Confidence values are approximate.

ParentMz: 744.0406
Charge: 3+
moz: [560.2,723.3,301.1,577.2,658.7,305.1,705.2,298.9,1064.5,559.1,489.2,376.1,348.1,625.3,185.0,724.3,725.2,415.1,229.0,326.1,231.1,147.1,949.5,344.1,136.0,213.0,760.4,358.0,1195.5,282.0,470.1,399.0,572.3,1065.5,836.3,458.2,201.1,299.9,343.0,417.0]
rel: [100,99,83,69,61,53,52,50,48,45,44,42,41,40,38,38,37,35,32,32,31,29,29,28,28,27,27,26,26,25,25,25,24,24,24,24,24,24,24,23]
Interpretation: ANDLYQTQTMDIIYALASAK (prob. 0.99)
Formula: C98H156N24O33S; Mass error: +0.6 ppm; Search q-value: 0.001; Source protein: Uncharacterized protein (Tery_3109, Q10ZT2); Location: 108-127; Taxon: Trichodesmium erythraeum; Observed mass: 2229.100 Da; Residues whose order the peaks leave open: A1-D3, L4-Y5, T7-T9, S18-A19
Annotated peaks: 136.0 = imm. Y, 147.1 = y(1)+, 201.1 = y(2)-NH3+, 301.1 = b(3)+, 305.1 = y(3)+, 358.0 = y(4)-H2O+, 376.1 = y(4)+, 489.2 = y(5)+, 559.1 = b(5)-H2O+, 560.2 = y(6)+, 577.2 = b(5)+, 705.2 = b(6)+, 723.3 = y(7)+, 724.3 = y(7)+ M+1, 836.3 = y(8)+ or b(14)++, 949.5 = y(9)+, 1064.5 = y(10)+, 1065.5 = y(10)+ M+1, 1195.5 = y(11)+

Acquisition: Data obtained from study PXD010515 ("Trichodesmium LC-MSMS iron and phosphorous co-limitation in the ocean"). Source species: Trichodesmium erythraeum IMS101. Recorded for this sample: strain: IMS101. The peptides come from proteins digested with trypsin. Instrument used: Orbitrap Fusion. Low-resolution MS/MS; allow 0.5 m/z on fragment masses.